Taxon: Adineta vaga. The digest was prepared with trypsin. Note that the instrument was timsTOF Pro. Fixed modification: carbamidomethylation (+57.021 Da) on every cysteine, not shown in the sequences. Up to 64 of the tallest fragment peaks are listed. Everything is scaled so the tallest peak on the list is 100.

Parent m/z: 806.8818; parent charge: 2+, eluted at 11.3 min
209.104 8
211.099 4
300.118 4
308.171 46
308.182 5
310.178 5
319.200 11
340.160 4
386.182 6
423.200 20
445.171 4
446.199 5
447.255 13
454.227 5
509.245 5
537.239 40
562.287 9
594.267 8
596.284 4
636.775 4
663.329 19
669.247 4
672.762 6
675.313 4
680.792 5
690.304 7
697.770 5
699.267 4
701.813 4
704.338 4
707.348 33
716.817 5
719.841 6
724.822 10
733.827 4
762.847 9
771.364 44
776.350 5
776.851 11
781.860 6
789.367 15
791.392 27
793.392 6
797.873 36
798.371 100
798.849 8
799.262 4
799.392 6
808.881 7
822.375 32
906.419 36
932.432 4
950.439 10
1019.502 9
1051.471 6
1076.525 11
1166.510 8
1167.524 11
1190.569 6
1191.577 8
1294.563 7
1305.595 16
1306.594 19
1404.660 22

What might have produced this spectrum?
AHVDNGIDQTDQTAK (secure)

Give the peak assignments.
209.104 = b2, 308.171 = b3, 319.200 = y3, 423.200 = b4, 447.255 = y4, 509.245 = a5, 537.239 = b5, 562.287 = y5, 594.267 = b6, 663.329 = y6, 707.348 = b7, 724.822 = b14-H2O^2+, 733.827 = b14^2+, 762.847 = y14-NH3^2+, 771.364 = y14^2+, 791.392 = y7, 797.873 = precursor-H2O^2+, 798.371 = precursor-NH3^2+, 822.375 = b8, 906.419 = y8, 932.432 = b9-H2O, 950.439 = b9, 1019.502 = y9, 1051.471 = b10, 1076.525 = y10, 1166.510 = b11, 1190.569 = y11, 1191.577 = y11 iso1, 1294.563 = b12, 1305.595 = y12, 1306.594 = y12 iso1, 1404.660 = y13

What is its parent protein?
Ig-like domain-containing protein (EDS130_LOCUS40038, A0A815Q749, Adineta ricciae), residues 14276 to 14290 (shared; other genes: 1).

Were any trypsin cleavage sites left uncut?
Count: 0.